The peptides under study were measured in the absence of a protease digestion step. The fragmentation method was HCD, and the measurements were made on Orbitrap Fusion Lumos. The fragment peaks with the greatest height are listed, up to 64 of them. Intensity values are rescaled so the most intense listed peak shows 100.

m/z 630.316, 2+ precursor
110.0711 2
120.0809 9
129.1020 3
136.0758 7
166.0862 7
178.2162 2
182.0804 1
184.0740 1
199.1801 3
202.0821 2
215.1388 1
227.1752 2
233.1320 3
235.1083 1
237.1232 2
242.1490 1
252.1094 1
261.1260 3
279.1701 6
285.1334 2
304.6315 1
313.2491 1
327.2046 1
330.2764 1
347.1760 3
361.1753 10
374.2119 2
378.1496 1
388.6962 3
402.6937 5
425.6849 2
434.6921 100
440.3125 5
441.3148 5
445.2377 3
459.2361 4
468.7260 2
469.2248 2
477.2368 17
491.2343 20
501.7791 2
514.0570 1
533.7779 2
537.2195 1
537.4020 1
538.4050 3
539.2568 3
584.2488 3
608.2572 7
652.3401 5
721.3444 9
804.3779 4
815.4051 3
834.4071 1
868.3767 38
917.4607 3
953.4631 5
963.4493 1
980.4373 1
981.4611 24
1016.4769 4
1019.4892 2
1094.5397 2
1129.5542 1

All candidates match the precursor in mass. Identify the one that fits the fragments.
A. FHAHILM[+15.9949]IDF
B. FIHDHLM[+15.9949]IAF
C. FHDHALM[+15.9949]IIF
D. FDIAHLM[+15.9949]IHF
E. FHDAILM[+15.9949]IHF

The answer is C. Matching b and y ions: 3 for A, 3 for B, 13 for C, 2 for D and 3 for E.

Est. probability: 99%
Assignments: b7++ (434.6921) | b7 (868.3767) | b8 (981.4611) | b8++ (491.2343) | b6++ (361.1753) | immonium F (120.0809) | b6 (721.3444) | b5 (608.2572) | y1 (166.0862) | y2 (279.1701) | a8 (953.4631) | b7-CH4SO (804.3779) | int II-CO (199.1801) | b8-CH4SO (917.4607) | int LM[+15.9949]-CO (233.1320) | int LM[+15.9949] (261.1260) | b2 (285.1334) | int HALM[+15.9949] (469.2248) | b9 (1094.5397) | b7-H2O++ (425.6849) | immonium H (110.0711) | int II (227.1752) | int LM[+15.9949]I (374.2119) | b4 (537.2195) | b8-H2O (963.4493) | b5++ (304.6315)
Likely also present: NHSSLIYSNLL [z=2] - b2 (252.1094) | b5 (539.2568) | b6 (652.3401) | b7 (815.4051) | b9 (1016.4769)